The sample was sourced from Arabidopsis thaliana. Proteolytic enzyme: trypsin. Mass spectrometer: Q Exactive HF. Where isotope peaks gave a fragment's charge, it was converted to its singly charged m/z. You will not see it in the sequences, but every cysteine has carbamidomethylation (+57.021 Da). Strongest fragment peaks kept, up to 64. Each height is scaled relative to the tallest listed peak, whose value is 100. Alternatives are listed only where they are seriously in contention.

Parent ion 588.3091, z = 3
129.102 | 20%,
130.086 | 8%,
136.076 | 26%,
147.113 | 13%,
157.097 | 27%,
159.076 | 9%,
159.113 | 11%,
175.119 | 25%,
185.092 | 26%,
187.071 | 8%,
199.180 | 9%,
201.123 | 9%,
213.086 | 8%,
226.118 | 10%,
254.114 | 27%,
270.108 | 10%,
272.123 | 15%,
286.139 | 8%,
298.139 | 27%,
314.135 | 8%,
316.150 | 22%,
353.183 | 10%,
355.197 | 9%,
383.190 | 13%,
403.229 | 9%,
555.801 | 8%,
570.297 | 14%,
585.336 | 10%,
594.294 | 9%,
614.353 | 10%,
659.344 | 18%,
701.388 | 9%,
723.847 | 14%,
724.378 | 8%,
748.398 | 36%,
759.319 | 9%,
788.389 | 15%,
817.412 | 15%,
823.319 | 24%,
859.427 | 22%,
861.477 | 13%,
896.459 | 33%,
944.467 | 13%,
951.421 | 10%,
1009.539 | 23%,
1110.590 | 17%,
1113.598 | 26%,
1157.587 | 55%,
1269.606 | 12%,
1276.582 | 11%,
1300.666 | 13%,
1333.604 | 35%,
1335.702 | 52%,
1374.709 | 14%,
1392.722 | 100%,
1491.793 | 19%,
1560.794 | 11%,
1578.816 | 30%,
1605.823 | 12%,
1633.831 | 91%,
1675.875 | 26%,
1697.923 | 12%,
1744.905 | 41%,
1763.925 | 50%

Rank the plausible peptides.
1. SPSVGPQTLGDHAILDR [very strong]

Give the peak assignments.
y1 = 175.119; y3 = 403.229; y8 = 896.459; y9 = 1009.539; y10 = 1110.590; y10++ = 555.801; y12 = 1335.702; y13 = 1392.722; y14 = 1491.793; y15 = 1578.816; y16 = 1675.875; b2 = 185.092; b3 = 272.123; y12-H2O++ = 659.344; y13-H2O = 1374.709; b3-H2O = 254.114; b4-H2O = 353.183; a2 = 157.097; internal-LGD = 286.139

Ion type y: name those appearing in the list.
y1, y3, y8, y9, y10, y12, y13, y14, y15 and y16.

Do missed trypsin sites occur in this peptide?
Missed sites: 0.